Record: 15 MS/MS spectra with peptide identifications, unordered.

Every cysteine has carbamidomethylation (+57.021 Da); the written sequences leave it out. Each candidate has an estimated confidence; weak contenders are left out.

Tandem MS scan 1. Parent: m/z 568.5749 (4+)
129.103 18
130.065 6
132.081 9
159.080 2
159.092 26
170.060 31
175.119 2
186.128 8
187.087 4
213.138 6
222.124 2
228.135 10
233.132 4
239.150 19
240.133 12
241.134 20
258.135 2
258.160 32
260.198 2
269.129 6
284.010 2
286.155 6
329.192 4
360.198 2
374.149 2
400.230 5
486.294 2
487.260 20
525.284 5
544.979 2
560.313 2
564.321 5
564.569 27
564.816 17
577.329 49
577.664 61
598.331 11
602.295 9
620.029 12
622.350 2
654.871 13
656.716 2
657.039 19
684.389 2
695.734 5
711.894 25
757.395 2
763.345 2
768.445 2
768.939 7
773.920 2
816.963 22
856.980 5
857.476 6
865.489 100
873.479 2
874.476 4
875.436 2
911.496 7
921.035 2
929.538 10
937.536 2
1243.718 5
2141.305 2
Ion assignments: [(865.489, "y16++"), (577.664, "y16+++ 13C"), (577.329, "y16+++"), (258.160, "a2"), (159.092, "immonium W"), (711.894, "y13++"), (816.963, "y15++"), (487.260, "y5"), (654.871, "y12++"), (620.029, "y17+++"), (598.331, "y11++"), (929.538, "y17++"), (228.135, "internal VQ"), (602.295, "y6"), (911.496, "y9"), (857.476, "y16-NH3++ 13C"), (286.155, "b2"), (695.734, "y19+++"), (564.321, "precursor-NH3++++"), (400.230, "y4"), (856.980, "y16-NH3++"), (525.284, "b4-NH3"), (329.192, "y3"), (544.979, "y15+++"), (360.198, "b6-NH3++"), (175.119, "y1")]
Leading candidate: WVQKPPLNIQRPLVDSAGPR
Estimated confidence: almost certain, 99%
Could also be: none close

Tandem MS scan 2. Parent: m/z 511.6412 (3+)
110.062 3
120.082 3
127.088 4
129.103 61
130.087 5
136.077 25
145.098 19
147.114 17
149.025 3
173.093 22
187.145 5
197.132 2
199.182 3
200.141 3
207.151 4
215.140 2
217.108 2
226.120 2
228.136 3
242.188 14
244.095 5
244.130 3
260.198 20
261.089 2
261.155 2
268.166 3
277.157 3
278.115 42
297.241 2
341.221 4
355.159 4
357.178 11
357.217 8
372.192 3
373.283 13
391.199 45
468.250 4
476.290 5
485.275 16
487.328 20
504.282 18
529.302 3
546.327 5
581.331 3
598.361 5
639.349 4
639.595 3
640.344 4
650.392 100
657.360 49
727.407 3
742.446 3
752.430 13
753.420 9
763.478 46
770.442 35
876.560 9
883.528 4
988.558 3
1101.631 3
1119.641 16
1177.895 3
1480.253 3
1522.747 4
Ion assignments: [(650.392, "y5"), (129.103, "y1-H2O"), (657.360, "b6"), (763.478, "y6"), (391.199, "internal IYN"), (278.115, "internal YN"), (770.442, "b7"), (136.077, "immonium Y"), (173.093, "b2"), (487.328, "y4"), (260.198, "y2"), (145.098, "a2"), (504.282, "internal LIYN"), (147.114, "y1"), (485.275, "internal LKDQ"), (1119.641, "y9"), (242.188, "y2-H2O"), (373.283, "y3"), (752.430, "b7-H2O"), (357.178, "internal DQL"), (753.420, "b7-NH3"), (876.560, "y7"), (357.217, "internal LKD"), (130.087, "y1-NH3"), (187.145, "y3++"), (244.095, "internal DQ"), (883.528, "b8"), (639.349, "b6-H2O"), (341.221, "internal NLL"), (1101.631, "y9-H2O"), (244.130, "internal KD"), (228.136, "internal NL"), (529.302, "b5"), (277.157, "internal IY"), (742.446, "a7"), (268.166, "b3-H2O"), (200.141, "internal NL-CO"), (372.192, "internal KDQ"), (215.140, "internal TL")]
Leading candidate: ATLKDQLIYNLLK
Estimated confidence: almost certain, 99%
Could also be: none close

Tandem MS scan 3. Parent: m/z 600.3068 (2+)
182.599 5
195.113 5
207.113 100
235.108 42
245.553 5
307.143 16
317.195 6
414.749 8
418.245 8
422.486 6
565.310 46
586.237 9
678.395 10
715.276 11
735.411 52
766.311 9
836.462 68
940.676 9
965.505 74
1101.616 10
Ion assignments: [(207.113, "a2"), (965.505, "y9"), (836.462, "y8"), (735.411, "y7"), (565.310, "y5"), (235.108, "b2"), (678.395, "y6"), (418.245, "y4"), (317.195, "y3")]
Leading candidate: SFQ[Deamidated]TGLFTAAR
Estimated confidence: almost certain, 99%
Could also be: none close

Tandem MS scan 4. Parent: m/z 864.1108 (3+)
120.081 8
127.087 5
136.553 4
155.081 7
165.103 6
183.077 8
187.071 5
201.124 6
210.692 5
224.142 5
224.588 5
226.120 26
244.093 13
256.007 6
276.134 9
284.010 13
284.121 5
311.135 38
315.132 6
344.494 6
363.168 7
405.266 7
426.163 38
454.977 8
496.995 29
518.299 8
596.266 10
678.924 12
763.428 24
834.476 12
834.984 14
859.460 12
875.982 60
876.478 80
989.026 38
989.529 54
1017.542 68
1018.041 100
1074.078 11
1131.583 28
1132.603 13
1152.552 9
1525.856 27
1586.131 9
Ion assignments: [(1018.041, "y19++ 13C"), (876.478, "y16++ 13C"), (1017.542, "y19++"), (875.982, "y16++"), (989.529, "y18++ 13C"), (426.163, "b4-H2O"), (311.135, "b3-H2O"), (989.026, "y18++"), (1131.583, "y10"), (1525.856, "y14"), (226.120, "internal PQ"), (763.428, "y14++"), (244.093, "internal QD"), (1074.078, "y20++"), (596.266, "b6-H2O"), (183.077, "b2-H2O"), (155.081, "internal GP"), (315.132, "internal AQD"), (187.071, "internal EG"), (127.087, "internal GP-CO")]
Leading candidate: EAQDLGPEPQPALLLGQQEGDRTK
Estimated confidence: highly likely, 90%
Could also be: none close

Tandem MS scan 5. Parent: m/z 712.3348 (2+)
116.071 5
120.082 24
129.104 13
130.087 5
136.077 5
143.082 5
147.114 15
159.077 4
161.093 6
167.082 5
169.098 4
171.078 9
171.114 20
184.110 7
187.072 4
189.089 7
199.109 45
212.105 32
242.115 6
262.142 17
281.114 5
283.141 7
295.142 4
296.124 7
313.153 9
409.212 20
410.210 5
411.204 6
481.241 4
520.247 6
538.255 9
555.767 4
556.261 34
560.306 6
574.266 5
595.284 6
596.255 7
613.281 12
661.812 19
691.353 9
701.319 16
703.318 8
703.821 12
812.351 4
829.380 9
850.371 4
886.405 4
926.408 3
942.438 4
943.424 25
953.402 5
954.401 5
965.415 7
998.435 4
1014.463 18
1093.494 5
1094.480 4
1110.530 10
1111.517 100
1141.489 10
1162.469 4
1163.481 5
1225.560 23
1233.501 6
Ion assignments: [(1111.517, "y9"), (199.109, "b2"), (556.261, "y9++"), (212.105, "internal PN"), (943.424, "y7"), (120.082, "immonium F"), (1225.560, "y10"), (409.212, "y3"), (171.114, "a2"), (661.812, "y11++"), (1014.463, "y8"), (262.142, "y2"), (701.319, "y5"), (147.114, "y1"), (129.104, "y1-H2O"), (703.821, "precursor-NH3++"), (613.281, "y10++"), (538.255, "y4"), (829.380, "y6"), (313.153, "b3"), (296.124, "b3-NH3"), (283.141, "internal NPA"), (184.110, "internal PN-CO"), (411.204, "internal PANQ"), (520.247, "y4-H2O"), (595.284, "b6"), (410.210, "b4"), (1093.494, "y9-H2O"), (130.087, "y1-NH3"), (136.077, "immonium Y"), (574.266, "internal PANQY"), (812.351, "y6-NH3"), (481.241, "b5"), (295.142, "b3-H2O"), (1094.480, "y9-NH3"), (998.435, "b9-NH3"), (169.098, "internal PA"), (886.405, "b8")]
Leading candidate: TPNPANQYQ[Deamidated]FDK
Estimated confidence: almost certain, 99%
Could also be: none close

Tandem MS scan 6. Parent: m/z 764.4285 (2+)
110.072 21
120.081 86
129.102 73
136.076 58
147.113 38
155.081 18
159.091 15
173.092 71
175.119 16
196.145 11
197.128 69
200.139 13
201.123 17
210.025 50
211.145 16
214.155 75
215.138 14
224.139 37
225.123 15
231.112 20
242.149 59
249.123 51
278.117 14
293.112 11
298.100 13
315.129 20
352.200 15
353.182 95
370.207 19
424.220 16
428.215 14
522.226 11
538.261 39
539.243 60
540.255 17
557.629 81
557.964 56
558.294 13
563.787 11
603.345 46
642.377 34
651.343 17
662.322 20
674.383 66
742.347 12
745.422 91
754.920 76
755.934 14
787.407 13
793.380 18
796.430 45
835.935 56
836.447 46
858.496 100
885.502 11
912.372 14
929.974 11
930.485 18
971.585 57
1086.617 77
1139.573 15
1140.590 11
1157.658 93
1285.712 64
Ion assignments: [(858.496, "y8"), (353.182, "b3-NH3"), (1157.658, "y11"), (745.422, "y7"), (1086.617, "y10"), (754.920, "precursor-H2O++"), (214.155, "a2"), (129.102, "y1-H2O"), (173.092, "internal AT"), (674.383, "y6"), (1285.712, "y12"), (539.243, "b5-NH3"), (242.149, "b2"), (971.585, "y9"), (836.447, "b8-NH3"), (603.345, "y5"), (538.261, "b5-H2O"), (147.113, "y1"), (224.139, "b2-H2O"), (315.129, "internal QAD"), (370.207, "b3"), (155.081, "internal AT-H2O"), (651.343, "b6-H2O"), (424.220, "b4-NH3"), (225.123, "b2-NH3"), (352.200, "b3-H2O"), (428.215, "internal LQAD")]
Leading candidate: QLQADILAATQNLK picked at isotope +1
Estimated confidence: highly likely, 90%
Could also be: none close

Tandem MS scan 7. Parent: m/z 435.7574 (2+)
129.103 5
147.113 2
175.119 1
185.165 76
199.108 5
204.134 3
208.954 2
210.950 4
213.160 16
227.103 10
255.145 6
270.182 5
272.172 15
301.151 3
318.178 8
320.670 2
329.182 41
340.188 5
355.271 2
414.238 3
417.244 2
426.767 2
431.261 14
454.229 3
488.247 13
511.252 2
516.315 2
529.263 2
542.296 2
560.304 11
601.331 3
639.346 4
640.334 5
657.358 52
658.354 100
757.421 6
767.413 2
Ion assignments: [(658.354, "y6"), (185.165, "a2"), (213.160, "b2"), (272.172, "y2"), (488.247, "y4"), (227.103, "internal Q[Deamidated]P"), (757.421, "y7"), (255.145, "y2-NH3"), (270.182, "b3"), (199.108, "internal Q[Deamidated]P-CO"), (601.331, "y5"), (175.119, "y1")]
Leading candidate: LVGISQ[Deamidated]PR
Estimated confidence: highly likely, 95%
Could also be: none close
Probably mixed in: VIPELNGK, charge 2, m/z 435.26; its peaks: y1 147.113, y2 204.134, y3 318.178, y4 431.261, y5 560.304, y6 657.358

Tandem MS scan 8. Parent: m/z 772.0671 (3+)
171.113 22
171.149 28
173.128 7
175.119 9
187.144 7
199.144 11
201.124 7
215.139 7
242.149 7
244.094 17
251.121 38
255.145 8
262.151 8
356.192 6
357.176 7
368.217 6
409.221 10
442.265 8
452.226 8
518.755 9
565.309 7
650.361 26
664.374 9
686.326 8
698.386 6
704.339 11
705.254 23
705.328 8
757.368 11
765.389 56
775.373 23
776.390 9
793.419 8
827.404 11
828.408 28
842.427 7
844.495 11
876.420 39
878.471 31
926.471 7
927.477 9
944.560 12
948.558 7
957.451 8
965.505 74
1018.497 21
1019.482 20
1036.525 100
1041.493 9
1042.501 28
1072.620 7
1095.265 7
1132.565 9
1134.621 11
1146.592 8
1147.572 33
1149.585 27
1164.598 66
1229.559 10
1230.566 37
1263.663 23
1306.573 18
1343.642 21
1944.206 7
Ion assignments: [(965.505, "y8"), (1164.598, "y10"), (765.389, "y6"), (1147.572, "y10-NH3"), (878.471, "y7"), (1149.585, "b10"), (650.361, "y5"), (1018.497, "b9-H2O"), (1019.482, "b9-NH3"), (244.094, "internal EN"), (409.221, "y3"), (1132.565, "b10-NH3"), (664.374, "b6"), (776.390, "b7-NH3"), (518.755, "b9++"), (175.119, "y1"), (1146.592, "y10-H2O"), (262.151, "y2"), (452.226, "b4"), (793.419, "b7"), (565.309, "b5"), (242.149, "internal IQ"), (201.124, "internal SI"), (173.128, "internal SI-CO"), (357.176, "internal NEI")]
Leading candidate: QSVHIVENEIQASIDQIFSR picked at isotope +1
Estimated confidence: highly likely, 90%
Could also be: none close

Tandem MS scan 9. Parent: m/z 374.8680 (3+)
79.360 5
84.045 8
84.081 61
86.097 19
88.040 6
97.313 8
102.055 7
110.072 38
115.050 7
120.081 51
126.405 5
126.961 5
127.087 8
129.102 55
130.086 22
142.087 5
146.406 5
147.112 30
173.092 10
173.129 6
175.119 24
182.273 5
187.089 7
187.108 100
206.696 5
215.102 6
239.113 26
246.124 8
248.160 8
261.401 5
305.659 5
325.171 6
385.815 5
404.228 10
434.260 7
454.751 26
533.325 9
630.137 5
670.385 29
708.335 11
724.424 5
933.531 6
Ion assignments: [(187.108, "a2"), (84.081, "immonium K-NH3"), (129.102, "y1-H2O"), (110.072, "immonium H"), (147.112, "y1"), (670.385, "y6"), (239.113, "internal TH"), (454.751, "y8++"), (130.086, "y1-NH3"), (404.228, "y7++"), (533.325, "y5"), (248.160, "y2"), (434.260, "y4"), (88.040, "a1"), (215.102, "b2")]
Leading candidate: N[Deamidated]VTHHVSVTK
Estimated confidence: almost certain, 99%
Could also be: none close

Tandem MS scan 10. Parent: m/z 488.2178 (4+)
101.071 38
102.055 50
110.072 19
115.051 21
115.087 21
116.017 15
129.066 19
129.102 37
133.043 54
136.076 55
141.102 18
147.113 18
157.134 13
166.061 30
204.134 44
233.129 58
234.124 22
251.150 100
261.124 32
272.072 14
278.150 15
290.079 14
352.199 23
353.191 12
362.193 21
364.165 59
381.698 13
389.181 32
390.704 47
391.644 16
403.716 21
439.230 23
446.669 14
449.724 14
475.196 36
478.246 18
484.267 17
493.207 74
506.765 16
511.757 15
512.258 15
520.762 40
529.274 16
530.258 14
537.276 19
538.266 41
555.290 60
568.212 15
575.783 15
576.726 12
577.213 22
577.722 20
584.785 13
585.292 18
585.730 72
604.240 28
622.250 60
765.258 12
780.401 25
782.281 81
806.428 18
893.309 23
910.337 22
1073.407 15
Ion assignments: [(782.281, "y6"), (493.207, "y4"), (622.250, "y5"), (364.165, "y3"), (136.076, "immonium Y"), (133.043, "immonium C(cam)"), (102.055, "immonium E"), (204.134, "y2"), (101.071, "immonium Q"), (129.102, "y1-H2O"), (475.196, "y4-H2O"), (389.181, "internal QPY"), (604.240, "y5-H2O"), (352.199, "internal IHT"), (110.072, "immonium H"), (147.113, "y1"), (585.292, "b10++ 13C"), (391.644, "y6++"), (575.783, "b10-H2O++"), (584.785, "b10++"), (765.258, "y6-NH3")]
Leading candidate: NIHTGEQPYKCEECGK
Estimated confidence: highly likely, 90%
Could also be: none close

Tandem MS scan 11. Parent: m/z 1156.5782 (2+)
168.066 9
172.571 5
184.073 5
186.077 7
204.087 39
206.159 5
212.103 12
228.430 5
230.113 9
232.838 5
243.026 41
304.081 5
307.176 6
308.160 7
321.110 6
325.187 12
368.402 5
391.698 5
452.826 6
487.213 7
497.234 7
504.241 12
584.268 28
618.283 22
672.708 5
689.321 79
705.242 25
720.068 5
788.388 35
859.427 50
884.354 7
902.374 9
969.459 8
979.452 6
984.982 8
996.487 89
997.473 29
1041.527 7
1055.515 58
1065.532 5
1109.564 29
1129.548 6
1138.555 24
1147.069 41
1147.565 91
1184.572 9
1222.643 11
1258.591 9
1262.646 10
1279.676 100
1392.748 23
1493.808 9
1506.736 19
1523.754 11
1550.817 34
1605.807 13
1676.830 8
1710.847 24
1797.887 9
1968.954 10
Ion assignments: [(1279.676, "y12"), (1147.565, "precursor-NH3++"), (996.487, "y9"), (689.321, "y6"), (859.427, "y8"), (1147.069, "precursor-H2O++"), (788.388, "y7"), (1550.817, "y15"), (1109.564, "y10"), (584.268, "b6-NH3"), (1710.847, "y16"), (1392.748, "y13"), (618.283, "y5"), (1506.736, "b15-NH3"), (1605.807, "b16-NH3"), (504.241, "y4"), (325.187, "b3-H2O"), (212.103, "b2-H2O"), (1222.643, "y11"), (1523.754, "b15"), (1968.954, "y19"), (1262.646, "y12-NH3"), (230.113, "b2"), (1184.572, "b12-H2O"), (1493.808, "y14"), (1797.887, "y17"), (902.374, "b9-NH3"), (1676.830, "b17-NH3"), (984.982, "y19++"), (487.213, "y4-NH3"), (1041.527, "y20++"), (497.234, "b5-NH3"), (979.452, "y9-NH3")]
Leading candidate: QTIGNSCGTIGLIHAVANNQDK picked at isotope +1
Estimated confidence: highly likely, 90%
Could also be: none close

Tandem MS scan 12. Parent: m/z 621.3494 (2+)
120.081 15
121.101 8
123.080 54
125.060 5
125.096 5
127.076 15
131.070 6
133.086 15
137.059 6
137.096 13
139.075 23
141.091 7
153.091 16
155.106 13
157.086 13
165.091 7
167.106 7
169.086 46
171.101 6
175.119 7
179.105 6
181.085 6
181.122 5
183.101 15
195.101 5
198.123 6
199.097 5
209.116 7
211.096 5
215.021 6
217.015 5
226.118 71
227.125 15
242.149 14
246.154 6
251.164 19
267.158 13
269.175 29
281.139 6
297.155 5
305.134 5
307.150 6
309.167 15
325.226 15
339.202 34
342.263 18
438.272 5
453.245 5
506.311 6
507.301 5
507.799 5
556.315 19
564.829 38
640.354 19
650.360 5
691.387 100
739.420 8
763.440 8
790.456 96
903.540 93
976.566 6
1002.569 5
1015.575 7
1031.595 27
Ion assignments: [(691.387, "y6"), (790.456, "y7"), (903.540, "y8"), (564.829, "y10++"), (339.202, "internal PQL"), (1031.595, "y9"), (556.315, "y10-NH3++"), (120.081, "immonium F"), (175.119, "y1"), (246.154, "y2"), (506.311, "y4"), (438.272, "internal PQLV")]
Leading candidate: [Acetyl]-APQLVGQFIAR
Estimated confidence: highly likely, 90%
Could also be: none close

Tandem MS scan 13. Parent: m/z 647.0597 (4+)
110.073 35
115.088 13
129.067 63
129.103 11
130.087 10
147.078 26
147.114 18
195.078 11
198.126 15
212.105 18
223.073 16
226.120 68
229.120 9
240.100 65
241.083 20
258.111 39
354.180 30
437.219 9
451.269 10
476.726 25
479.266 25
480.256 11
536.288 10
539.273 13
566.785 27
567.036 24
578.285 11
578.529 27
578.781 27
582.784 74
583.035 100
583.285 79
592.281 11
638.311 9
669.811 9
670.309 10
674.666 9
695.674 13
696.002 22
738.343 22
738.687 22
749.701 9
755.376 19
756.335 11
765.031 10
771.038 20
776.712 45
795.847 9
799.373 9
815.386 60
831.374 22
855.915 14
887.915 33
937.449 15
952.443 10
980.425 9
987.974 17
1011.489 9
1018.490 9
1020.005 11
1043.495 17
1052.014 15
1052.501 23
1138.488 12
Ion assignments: [(583.035, "y21++++ 13C"), (583.285, "y21++++ 13C2"), (582.784, "y21++++"), (240.100, "b2-H2O"), (776.712, "y21+++"), (258.111, "b2"), (110.073, "immonium H"), (887.915, "y16++"), (354.180, "internal QPQ"), (738.343, "y13++"), (831.374, "y15++"), (241.083, "b2-NH3"), (147.114, "y1"), (987.974, "y18++"), (1043.495, "y19-NH3++"), (1052.014, "y19++"), (937.449, "y17++"), (855.915, "y16-CH4SO++"), (1138.488, "y10"), (480.256, "y4"), (129.103, "y1-H2O"), (592.281, "y16+++"), (1020.005, "y19-CH4SO++"), (756.335, "y6"), (670.309, "y12++ 13C"), (130.087, "y1-NH3"), (795.847, "y14++"), (980.425, "y8"), (799.373, "y15-CH4SO++"), (669.811, "y12++"), (437.219, "internal IADH")]
Leading candidate: EQPQQTVIADHSLSASHM[Oxidation]ETTMK
Estimated confidence: highly likely, 90%
Could also be: EQPQQTVIADHSLSASHMETTM[Oxidation]K (less likely, 5%)

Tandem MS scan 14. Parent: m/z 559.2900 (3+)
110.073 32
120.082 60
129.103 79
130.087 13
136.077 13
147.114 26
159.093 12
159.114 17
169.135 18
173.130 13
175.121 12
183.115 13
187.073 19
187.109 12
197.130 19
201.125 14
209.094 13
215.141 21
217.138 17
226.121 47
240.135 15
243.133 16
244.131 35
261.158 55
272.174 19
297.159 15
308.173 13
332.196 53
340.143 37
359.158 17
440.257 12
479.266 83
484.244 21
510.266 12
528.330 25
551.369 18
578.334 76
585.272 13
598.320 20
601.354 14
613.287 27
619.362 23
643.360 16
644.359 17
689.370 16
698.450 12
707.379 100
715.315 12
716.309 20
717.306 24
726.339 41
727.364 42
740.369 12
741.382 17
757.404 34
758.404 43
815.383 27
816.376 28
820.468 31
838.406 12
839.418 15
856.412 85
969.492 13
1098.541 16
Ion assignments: [(707.379, "y6"), (856.412, "b8"), (479.266, "y4"), (129.103, "y1-H2O"), (578.334, "y5"), (120.082, "immonium F"), (261.158, "y2"), (332.196, "y3"), (226.121, "b2-H2O"), (727.364, "b7"), (244.131, "b2"), (820.468, "y7"), (613.287, "internal PVTGEQ[Deamidated]"), (147.114, "y1"), (484.244, "internal PVTGE"), (598.320, "b6"), (197.130, "internal PV"), (187.073, "internal GE"), (169.135, "internal PV-CO"), (689.370, "y6-H2O"), (1098.541, "b10"), (240.135, "y4++"), (201.125, "internal VT"), (130.087, "y1-NH3"), (183.115, "internal VT-H2O"), (969.492, "b9"), (173.130, "internal VT-CO"), (440.257, "b4"), (838.406, "b8-H2O")]
Leading candidate: DKPVTGEQ[Deamidated]IEVFANK
Estimated confidence: highly likely, 90%
Could also be: none close

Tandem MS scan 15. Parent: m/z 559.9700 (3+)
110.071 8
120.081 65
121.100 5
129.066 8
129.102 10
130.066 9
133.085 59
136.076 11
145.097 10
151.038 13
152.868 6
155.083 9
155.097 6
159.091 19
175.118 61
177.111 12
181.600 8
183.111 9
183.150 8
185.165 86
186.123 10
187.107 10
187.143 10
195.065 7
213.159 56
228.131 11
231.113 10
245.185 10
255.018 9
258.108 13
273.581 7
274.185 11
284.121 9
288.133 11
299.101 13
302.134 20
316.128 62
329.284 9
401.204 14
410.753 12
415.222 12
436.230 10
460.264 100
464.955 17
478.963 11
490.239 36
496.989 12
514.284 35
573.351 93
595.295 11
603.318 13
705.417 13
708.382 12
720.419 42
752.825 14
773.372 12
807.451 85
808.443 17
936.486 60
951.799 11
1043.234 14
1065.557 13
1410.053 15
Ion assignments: [(460.264, "y3"), (573.351, "y4"), (185.165, "a2"), (807.451, "y6"), (120.081, "immonium F"), (175.118, "y1"), (936.486, "y7"), (213.159, "b2"), (720.419, "y5"), (514.284, "b5"), (302.134, "internal VSD"), (159.091, "immonium W"), (258.108, "internal QE"), (274.185, "y2"), (228.131, "internal VQ"), (187.107, "internal VS"), (284.121, "internal VSD-H2O")]
Leading candidate: VIVSDVQESFIWVR picked at isotope +1
Estimated confidence: highly likely, 90%
Could also be: none close

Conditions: The sample originates from Homo sapiens. The sample was digested using trypsin. Fragmentation method: HCD.